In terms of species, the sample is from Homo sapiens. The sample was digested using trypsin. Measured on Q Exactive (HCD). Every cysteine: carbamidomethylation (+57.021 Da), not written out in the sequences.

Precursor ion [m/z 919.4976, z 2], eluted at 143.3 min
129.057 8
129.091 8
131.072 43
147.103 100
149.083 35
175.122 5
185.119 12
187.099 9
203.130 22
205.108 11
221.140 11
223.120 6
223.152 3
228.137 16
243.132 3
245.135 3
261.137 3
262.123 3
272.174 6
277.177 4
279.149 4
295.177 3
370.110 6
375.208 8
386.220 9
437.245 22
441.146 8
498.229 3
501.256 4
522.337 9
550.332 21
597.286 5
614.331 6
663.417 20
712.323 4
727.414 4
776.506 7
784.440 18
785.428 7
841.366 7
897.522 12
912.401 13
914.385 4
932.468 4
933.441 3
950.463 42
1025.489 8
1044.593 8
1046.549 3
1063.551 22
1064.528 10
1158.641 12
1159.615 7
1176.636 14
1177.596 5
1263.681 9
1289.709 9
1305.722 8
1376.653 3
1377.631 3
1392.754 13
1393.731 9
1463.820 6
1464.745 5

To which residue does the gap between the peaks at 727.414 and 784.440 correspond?
The distance between the peaks is 57.026, which fits the residue mass of glycine (G), 57.021.

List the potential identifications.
{"INFASFNFLGLLDNPR": "99%"}

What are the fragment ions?
175.122 → y(1)
272.174 → y(2)
386.220 → y(3)
614.331 → y(5)
727.414 → y(6)
784.440 → y(7)
897.522 → y(8)
1044.593 → y(9)
1158.641 → y(10)
1305.722 → y(11)
1392.754 → y(12)
228.137 → b(2)
375.208 → b(3)

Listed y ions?
y1, y2, y3, y5, y6, y7, y8, y9, y10, y11 and y12.

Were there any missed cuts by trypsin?
None present.

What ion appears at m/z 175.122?
The ion y(1) accounts for m/z 175.122: the last residue (R), charge 1+.

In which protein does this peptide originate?
Serine palmitoyltransferase 1 (SPTLC1, O15269), residues 101 to 116.